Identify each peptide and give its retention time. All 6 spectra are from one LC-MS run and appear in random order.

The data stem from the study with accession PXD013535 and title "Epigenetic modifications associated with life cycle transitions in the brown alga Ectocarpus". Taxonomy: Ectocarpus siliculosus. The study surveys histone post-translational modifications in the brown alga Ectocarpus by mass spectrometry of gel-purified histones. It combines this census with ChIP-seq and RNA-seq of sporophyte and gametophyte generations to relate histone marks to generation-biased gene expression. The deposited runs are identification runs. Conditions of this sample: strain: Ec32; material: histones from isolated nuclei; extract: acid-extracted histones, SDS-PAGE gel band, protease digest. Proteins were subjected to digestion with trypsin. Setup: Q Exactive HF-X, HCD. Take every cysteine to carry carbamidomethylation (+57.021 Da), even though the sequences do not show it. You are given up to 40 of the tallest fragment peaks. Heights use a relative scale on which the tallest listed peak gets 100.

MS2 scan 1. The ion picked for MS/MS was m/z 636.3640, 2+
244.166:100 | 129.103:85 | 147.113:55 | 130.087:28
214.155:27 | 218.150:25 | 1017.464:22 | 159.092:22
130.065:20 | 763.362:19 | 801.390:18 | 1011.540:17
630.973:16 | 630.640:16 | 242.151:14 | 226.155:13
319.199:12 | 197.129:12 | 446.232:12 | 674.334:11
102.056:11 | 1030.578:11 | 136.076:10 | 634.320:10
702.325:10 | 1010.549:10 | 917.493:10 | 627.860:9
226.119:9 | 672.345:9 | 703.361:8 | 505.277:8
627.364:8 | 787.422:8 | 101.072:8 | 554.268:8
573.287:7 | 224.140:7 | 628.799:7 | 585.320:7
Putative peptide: QLLTLDTKDPK
Reliability: secure
Interpreted peaks:
- 147.113: y1
- 244.166: y2
- 703.361: y6
- 917.493: y8
- 1030.578: y9
- 242.151: b2
- 129.103: y1-H2O
- 130.087: y1-NH3
- 226.155: y2-H2O
- 224.140: b2-H2O
- 1010.549: b9-H2O
- 1011.540: b9-NH3
- 101.072: a1
- 214.155: a2
- 627.364: precursor-H2O²⁺
- 627.860: precursor-H2O²⁺ isotope
Probable co-eluting peptide: WRELSETDKEEWTAK [z=3] - y2 218.150, y3 319.199, y4 505.277, y5 634.320, b5 672.345, y6 763.362, b6 801.390, b8 1017.464
RT (min): 40.5

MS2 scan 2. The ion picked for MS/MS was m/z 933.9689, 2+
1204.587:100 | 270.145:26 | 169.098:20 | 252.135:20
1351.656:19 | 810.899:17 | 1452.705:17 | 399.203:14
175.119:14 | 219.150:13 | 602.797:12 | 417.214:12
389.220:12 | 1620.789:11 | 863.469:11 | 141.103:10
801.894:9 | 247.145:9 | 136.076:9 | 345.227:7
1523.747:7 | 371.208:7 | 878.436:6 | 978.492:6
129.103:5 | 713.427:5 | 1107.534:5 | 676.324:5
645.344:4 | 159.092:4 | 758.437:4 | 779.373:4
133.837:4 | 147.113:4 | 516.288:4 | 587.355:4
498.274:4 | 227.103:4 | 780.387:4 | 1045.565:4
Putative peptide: VFPATFPEDFEIEGLR
Reliability: secure
Interpreted peaks:
- 175.119: y1
- 345.227: y3
- 587.355: y5
- 863.469: y7
- 978.492: y8
- 1107.534: y9
- 1204.587: y10
- 602.797: y10²⁺
- 1351.656: y11
- 676.324: y11²⁺
- 1452.705: y12
- 1523.747: y13
- 1620.789: y14
- 810.899: y14²⁺
- 247.145: b2
- 516.288: b5
- 801.894: y14-H2O²⁺
- 498.274: b5-H2O
- 645.344: b6-H2O
- 219.150: a2
- 141.103: PA-CO internal
- 169.098: PA internal
- 227.103: PE internal
- 252.135: PAT-H2O internal
- 270.145: PAT internal
- 417.214: FPAT internal
RT (min): 91.3

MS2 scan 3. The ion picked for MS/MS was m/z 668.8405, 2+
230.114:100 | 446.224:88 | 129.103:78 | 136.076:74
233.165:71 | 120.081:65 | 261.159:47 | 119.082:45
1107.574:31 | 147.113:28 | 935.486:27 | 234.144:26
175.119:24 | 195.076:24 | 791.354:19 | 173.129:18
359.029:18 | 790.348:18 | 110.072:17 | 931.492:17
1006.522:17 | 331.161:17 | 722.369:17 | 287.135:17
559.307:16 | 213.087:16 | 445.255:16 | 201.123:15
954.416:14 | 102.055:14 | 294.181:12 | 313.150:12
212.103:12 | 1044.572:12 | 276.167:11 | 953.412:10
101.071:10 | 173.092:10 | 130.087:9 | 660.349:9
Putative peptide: TQTAGGVYLPDSK
Reliability: secure
Interpreted peaks:
- 147.113: y1
- 234.144: y2
- 446.224: y4
- 559.307: y5
- 722.369: y6
- 935.486: y9
- 1006.522: y10
- 1107.574: y11
- 230.114: b2
- 331.161: b3
- 129.103: y1-H2O
- 130.087: y1-NH3
- 212.103: b2-H2O
- 213.087: b2-NH3
- 313.150: b3-H2O
- 173.092: TA internal
- 287.135: TAGG internal
- 101.071: immonium Q
- 136.076: immonium Y
RT (min): 43.3

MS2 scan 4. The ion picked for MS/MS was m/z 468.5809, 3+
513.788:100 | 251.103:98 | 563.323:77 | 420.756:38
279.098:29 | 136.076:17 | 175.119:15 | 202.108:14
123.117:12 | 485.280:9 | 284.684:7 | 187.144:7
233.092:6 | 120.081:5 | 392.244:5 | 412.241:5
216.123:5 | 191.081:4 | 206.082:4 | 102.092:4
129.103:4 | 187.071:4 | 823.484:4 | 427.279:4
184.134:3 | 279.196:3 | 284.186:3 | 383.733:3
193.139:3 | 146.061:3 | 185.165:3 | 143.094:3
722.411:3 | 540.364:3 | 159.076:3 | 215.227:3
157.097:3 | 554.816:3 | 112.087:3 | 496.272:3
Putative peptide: DYVGEGPEILRR
Reliability: secure
Interpreted peaks:
- 175.119: y1
- 279.196: y4²⁺
- 392.244: y6²⁺
- 420.756: y7²⁺
- 485.280: y8²⁺
- 513.788: y9²⁺
- 563.323: y10²⁺
- 279.098: b2
- 427.279: y3-NH3
- 540.364: y4-NH3
- 383.733: y6-NH3²⁺
- 823.484: y7-NH3
- 412.241: y7-NH3²⁺
- 251.103: a2
- 129.103: VG-CO internal
- 157.097: VG internal
- 159.076: GE-CO internal
- 187.071: GE internal
- 112.087: immonium R-NH3
- 136.076: immonium Y
RT (min): 49.9

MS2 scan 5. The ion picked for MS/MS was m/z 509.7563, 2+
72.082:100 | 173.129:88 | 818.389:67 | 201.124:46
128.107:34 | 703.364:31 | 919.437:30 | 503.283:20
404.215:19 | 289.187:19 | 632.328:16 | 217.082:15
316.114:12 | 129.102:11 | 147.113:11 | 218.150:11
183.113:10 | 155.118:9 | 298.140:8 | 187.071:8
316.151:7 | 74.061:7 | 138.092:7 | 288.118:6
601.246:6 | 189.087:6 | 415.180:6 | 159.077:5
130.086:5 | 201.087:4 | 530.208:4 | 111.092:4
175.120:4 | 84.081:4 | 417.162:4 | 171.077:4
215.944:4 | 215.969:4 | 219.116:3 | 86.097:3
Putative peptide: VTDAEVDAAK
Reliability: secure
Interpreted peaks:
- 147.113: y1
- 218.150: y2
- 289.187: y3
- 404.215: y4
- 503.283: y5
- 632.328: y6
- 703.364: y7
- 818.389: y8
- 919.437: y9
- 201.124: b2
- 316.151: b3
- 129.102: y1-H2O
- 130.086: y1-NH3
- 183.113: b2-H2O
- 298.140: b3-H2O
- 173.129: a2
- 159.077: DA-CO internal
- 187.071: DA internal
- 189.087: TD-CO internal
- 201.087: AE internal
- 217.082: TD internal
- 288.118: TDA internal
- 316.114: DAE internal
- 415.180: DAEV internal
- 417.162: TDAE internal
- 72.082: immonium V
- 74.061: immonium T
- 84.081: immonium K-NH3
RT (min): 24.7

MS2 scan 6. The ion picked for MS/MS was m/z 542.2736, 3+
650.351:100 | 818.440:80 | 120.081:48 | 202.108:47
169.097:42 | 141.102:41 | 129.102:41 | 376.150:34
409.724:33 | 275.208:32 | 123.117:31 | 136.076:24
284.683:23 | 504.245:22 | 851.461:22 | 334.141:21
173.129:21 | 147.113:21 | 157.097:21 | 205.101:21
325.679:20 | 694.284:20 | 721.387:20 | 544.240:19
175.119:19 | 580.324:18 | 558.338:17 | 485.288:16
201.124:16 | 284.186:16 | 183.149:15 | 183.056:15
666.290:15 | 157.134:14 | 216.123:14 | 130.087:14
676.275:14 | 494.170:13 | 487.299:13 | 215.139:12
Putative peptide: LSCFEGIPAPYDKK
Reliability: secure
Interpreted peaks:
- 147.113: y1
- 275.208: y2
- 650.351: y5
- 325.679: y5²⁺
- 721.387: y6
- 818.440: y7
- 409.724: y7²⁺
- 201.124: b2
- 694.284: b6
- 129.102: y1-H2O
- 130.087: y1-NH3
- 676.275: b6-H2O
- 173.129: a2
- 666.290: a6
- 141.102: PA-CO internal
- 169.097: PA internal
- 334.141: FEG internal
- 376.150: PYD internal
- 494.170: CFEG internal
- 504.245: PYDK internal
- 544.240: PAPYD internal
- 120.081: immonium F
- 136.076: immonium Y
RT (min): 52.7